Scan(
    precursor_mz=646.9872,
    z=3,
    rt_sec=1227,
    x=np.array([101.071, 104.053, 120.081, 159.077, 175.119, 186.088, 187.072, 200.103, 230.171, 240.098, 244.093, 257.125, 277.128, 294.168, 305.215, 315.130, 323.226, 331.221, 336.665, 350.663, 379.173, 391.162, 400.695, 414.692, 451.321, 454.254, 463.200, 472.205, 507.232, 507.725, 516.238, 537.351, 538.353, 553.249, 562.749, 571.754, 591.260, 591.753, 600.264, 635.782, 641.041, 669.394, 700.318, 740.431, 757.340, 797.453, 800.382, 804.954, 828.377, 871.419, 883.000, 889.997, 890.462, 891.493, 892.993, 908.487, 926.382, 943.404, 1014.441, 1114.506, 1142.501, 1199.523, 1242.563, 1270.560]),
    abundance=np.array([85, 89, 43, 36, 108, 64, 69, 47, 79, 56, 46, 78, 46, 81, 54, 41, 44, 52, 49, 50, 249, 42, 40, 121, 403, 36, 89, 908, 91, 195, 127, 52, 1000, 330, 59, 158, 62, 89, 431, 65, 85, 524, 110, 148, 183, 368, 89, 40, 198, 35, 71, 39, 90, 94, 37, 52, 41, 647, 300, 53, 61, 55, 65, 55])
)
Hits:
* RHSGDFGADAQGAMSK[TMTpro] (99%)
Chemical formula: C74[13C]7H128N24[15N]2O27S; Error: +3.1 ppm; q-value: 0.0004; Protein match: Myoglobin (Mb, P04247); Position in protein: 119-134; Organism: Mus musculus
Identified fragments:
101.071 imm. Q
104.053 imm. M
120.081 imm. F
159.077 int. AD-CO
186.088 int. QG
187.072 int. AD
200.103 int. AQ
244.093 int. GAD
257.125 int. AQG
277.128 b5++
294.168 b2
305.215 intact tag
315.130 int. DAQ
350.663 b6++
379.173 b7++
391.162 int. DFGA
414.692 b8++
451.321 y1
454.254 y6-H2O++
463.200 b9-H2O++
472.205 b9++
507.725 b10++
538.353 y2
553.249 b5
562.749 b11-H2O++
571.754 b11++
591.260 b12-H2O++
591.753 b12-NH3++
600.264 b12++
635.782 b13++
669.394 y3
700.318 b6
740.431 y4
757.340 b7
797.453 y5
800.382 a8
828.377 b8
908.487 y6-NH3
926.382 b9-NH3
943.404 b9
1014.441 b10
1114.506 a11
1142.501 b11
1199.523 b12
1242.563 a13
1270.560 b13

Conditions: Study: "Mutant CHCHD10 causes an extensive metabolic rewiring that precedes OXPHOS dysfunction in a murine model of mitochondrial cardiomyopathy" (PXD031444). Material from Mus musculus was analysed. The proteins were cleaved with trypsin. Mass spectrometer: Orbitrap Fusion Lumos. Fragmentation method: HCD.